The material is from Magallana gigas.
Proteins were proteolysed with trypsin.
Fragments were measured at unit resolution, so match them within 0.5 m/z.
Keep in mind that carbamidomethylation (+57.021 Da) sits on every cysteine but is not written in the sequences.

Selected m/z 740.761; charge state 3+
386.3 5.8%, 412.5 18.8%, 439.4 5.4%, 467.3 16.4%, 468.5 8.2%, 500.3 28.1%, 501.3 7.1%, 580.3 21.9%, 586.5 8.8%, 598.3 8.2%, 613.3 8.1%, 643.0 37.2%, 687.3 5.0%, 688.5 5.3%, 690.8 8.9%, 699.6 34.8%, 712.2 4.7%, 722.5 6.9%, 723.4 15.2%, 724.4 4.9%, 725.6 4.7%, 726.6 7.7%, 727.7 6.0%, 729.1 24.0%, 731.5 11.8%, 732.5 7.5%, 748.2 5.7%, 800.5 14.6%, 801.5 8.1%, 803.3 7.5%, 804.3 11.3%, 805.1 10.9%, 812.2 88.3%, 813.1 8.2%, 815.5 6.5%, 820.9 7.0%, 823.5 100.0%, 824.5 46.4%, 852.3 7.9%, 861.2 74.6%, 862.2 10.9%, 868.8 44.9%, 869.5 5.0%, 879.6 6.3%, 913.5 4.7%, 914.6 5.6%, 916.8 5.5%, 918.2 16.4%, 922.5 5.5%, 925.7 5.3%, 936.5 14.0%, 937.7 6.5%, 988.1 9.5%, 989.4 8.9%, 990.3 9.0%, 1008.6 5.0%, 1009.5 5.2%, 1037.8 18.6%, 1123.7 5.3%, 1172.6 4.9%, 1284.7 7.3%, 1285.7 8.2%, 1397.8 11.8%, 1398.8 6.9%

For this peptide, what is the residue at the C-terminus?
Arginine, symbol R.

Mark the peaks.
823.5	y7
812.2	y14++
861.2	b15++
824.5	y7 isotope
868.8	y15++
643.0	b11++
699.6	b12++
500.3	y4
580.3	b5-H2O
412.5	y7++
467.3	b4-H2O
918.2	b16++
936.5	y8
1397.8	b12
804.3	b14++
586.5	b10++
598.3	b5
613.3	y5
1284.7	b11
501.3	y4 isotope
1398.8	b12 isotope
937.7	y8 isotope
879.6	b8
386.3	y3
1008.6	b9

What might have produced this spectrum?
{"EIEILPAIEYLLPLLNPNR": 0.99}